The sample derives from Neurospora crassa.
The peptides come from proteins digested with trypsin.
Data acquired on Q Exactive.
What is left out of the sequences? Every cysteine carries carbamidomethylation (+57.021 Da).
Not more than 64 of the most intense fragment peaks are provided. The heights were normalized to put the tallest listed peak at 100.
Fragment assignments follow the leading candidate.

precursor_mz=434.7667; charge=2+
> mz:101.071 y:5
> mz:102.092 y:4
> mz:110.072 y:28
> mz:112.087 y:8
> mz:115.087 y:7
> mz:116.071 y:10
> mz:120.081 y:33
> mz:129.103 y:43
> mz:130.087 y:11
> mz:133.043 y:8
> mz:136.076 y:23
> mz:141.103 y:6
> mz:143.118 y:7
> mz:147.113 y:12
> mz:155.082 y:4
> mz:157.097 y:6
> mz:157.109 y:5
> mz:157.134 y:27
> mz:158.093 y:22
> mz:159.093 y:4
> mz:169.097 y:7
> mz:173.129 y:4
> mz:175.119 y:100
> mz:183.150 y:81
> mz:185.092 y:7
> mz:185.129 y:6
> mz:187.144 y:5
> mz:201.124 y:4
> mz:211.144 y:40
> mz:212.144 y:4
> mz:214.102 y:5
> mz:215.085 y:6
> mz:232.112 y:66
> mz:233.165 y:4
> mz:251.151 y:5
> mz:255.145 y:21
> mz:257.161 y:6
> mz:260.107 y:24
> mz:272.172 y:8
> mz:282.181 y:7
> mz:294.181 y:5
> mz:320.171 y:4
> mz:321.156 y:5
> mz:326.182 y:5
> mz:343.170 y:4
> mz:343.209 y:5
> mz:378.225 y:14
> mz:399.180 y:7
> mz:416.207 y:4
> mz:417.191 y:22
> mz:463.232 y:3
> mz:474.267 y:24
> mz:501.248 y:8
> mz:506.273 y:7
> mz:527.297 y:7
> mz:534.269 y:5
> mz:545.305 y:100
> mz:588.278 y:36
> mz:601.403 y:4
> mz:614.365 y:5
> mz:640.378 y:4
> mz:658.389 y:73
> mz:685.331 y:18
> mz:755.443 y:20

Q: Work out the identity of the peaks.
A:
175.119,y1 +R
272.172,y2 +P
474.267,y4 +TT
545.305,y5 +A
658.389,y6 +L
755.443,y7 +P
378.225,y7++
211.144,b2 +LP
157.109,y1-H2O
158.093,y1-NH3
255.145,y2-NH3
527.297,y5-H2O
640.378,y6-H2O
183.150,a2
157.134,internal LA-CO
185.129,internal LA
282.181,internal PLA
112.087,imm. R-NH3

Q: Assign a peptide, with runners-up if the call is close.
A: {"LPLATTPR": "99%"}

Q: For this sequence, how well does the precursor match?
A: Calc. m/z 434.7662, error +1.2 ppm.

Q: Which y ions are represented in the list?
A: y1, y2, y4, y5, y6 and y7.

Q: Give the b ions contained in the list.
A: b2.